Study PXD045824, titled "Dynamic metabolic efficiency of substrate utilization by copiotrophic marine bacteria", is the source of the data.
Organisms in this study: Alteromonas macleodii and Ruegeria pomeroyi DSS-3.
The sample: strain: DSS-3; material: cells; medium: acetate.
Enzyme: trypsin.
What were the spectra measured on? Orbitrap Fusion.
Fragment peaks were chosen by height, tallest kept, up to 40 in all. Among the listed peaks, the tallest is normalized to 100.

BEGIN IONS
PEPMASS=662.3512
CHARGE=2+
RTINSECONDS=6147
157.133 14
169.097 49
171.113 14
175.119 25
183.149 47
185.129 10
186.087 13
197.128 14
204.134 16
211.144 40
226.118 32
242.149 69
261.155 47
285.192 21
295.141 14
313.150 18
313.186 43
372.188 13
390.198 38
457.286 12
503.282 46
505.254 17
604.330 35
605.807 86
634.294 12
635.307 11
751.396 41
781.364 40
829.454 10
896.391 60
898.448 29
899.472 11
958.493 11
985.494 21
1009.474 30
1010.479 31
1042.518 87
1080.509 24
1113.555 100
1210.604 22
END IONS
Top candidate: LPAGSFFTLEGGK (near certain)
Mods: none
Monoisotopic mass: 1322.6871 Da
Precursor error: +0.6 ppm
Bond coverage: 10 of 12
Protein: SnoaL-like domain-containing protein (SPOA0074, Q5LLF3)
Residues: 100-112
Species: Ruegeria pomeroyi
Precursor neutral mass: 1322.688 Da
Order not fixed by the main ion series: S5-F6, G12-K13
Labelled peaks:
204.13,y2
261.16,y3
390.20,y4
503.28,y5
604.33,y6
751.40,y7
985.49,y9
1042.52,y10
1113.56,y11
1210.60,y12
605.81,y12²⁺
211.14,b2
372.19,y4-H2O
183.15,a2
169.10,internal PA
226.12,internal PAG
295.14,internal FF
313.15,internal PAGS
Likely co-fragmented peptide: AGLAIDFEAMQR (2+), giving y1 175.12, b3 242.15, b4 313.19, y4 505.25, y5 634.29, y6 781.36, y7 896.39, y8 1009.47, y9 1080.51